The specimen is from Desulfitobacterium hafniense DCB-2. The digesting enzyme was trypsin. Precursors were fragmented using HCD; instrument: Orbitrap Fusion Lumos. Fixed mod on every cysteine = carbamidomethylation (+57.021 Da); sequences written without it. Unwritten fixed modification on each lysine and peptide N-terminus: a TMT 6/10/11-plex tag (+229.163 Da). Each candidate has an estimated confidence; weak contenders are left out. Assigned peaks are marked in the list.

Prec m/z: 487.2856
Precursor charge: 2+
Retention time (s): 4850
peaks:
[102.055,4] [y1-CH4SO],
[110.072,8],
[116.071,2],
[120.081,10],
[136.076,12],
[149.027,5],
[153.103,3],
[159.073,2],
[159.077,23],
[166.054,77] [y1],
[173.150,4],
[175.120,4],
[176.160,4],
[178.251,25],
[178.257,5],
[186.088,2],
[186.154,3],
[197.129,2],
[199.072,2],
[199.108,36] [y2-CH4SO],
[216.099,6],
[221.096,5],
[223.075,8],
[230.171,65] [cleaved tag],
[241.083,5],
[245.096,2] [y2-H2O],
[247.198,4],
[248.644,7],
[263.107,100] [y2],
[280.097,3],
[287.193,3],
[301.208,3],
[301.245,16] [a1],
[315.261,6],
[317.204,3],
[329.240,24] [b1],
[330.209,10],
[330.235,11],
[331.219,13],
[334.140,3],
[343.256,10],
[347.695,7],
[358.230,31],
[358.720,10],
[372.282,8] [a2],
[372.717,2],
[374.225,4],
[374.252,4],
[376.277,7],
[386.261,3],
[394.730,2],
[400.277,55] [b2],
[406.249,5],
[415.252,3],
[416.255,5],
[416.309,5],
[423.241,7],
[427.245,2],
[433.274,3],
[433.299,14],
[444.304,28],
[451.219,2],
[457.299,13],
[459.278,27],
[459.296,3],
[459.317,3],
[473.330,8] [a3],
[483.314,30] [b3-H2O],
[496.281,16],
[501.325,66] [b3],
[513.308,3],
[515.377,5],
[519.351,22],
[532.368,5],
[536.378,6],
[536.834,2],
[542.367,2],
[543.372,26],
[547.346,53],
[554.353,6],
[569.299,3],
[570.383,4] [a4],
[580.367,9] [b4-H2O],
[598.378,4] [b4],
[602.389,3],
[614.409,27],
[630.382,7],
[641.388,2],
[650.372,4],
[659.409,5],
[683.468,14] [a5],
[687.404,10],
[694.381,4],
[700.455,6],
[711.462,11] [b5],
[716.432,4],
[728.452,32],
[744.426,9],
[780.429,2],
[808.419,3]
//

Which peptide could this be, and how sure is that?
VATPIPM(ox)
Estimated probability: 99%